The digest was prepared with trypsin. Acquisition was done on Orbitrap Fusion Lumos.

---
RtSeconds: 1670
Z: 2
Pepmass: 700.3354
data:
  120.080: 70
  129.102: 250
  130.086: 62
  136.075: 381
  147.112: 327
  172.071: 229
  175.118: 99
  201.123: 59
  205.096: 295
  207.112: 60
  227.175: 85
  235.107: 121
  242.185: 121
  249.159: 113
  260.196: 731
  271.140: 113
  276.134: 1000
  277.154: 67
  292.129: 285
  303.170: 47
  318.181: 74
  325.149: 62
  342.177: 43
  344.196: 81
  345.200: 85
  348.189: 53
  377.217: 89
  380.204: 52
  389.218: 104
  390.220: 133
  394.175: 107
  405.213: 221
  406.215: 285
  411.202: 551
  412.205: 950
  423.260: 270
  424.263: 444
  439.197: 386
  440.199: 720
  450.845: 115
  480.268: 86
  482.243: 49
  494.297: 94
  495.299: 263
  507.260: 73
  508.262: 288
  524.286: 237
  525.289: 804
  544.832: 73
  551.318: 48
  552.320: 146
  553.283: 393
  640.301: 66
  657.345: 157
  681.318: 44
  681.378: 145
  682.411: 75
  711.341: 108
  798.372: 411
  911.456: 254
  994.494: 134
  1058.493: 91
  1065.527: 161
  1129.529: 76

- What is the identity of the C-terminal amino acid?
  Arginine (R)

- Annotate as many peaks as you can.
  175.118 [y1], 640.301 [y5], 711.341 [y6], 798.372 [y7], 911.456 [y8], 1058.493 [y9], 1129.529 [y10], 172.071 [b2], 271.140 [b3], 342.177 [b4], 994.494 [y9-CH4SO], 1065.527 [y10-CH4SO], 325.149 [b4-NH3], 136.075 [immonium Y]

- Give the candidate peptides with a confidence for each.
  GNVAM[Oxidation]LSASYSQR
Estimated probability: 99%

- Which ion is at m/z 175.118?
  The ion y1 gives the peak at m/z 175.118; it corresponds to the last residue (R), charge 1+.

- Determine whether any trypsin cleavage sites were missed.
  It has none.

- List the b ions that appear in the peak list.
  b2, b3 and b4.

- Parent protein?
  TonB-dependent receptor (CTM58_08615, A0A2M8TW07), residues 268 to 280 (not unique: other genes encoding it, 12).